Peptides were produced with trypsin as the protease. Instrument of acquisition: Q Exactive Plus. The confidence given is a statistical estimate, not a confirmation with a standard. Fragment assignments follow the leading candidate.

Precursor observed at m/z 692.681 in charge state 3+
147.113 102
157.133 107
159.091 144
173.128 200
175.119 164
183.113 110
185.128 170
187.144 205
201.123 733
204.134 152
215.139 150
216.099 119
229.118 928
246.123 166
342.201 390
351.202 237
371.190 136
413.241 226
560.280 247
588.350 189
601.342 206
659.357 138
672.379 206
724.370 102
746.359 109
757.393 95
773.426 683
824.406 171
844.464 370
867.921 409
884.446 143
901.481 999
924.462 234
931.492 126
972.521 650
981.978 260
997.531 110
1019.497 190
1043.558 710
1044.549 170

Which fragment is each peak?
| m/z | ion |
|---|---|
| 147.113 | y1 +K |
| 204.134 | y2 +G |
| 351.202 | y3 +F |
| 757.393 | y6 +DKY |
| 746.359 | y12(2+) |
| 824.406 | y14(2+) +GV |
| 867.921 | y15(2+) +S |
| 924.462 | y16(2+) +I |
| 981.978 | y17(2+) +D |
| 229.118 | b2 +ID |
| 342.201 | b3 +I |
| 201.123 | a2 |

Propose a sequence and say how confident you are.
IDISGVNTEKFDDKYFGK [99%]

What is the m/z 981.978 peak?
For m/z 981.978, the assignment is y17(2+): the last 17 residues (DISGVNTEKFDDKYFGK), charge 2+.

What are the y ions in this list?
y1, y2, y3, y6, y12, y14, y15, y16 and y17.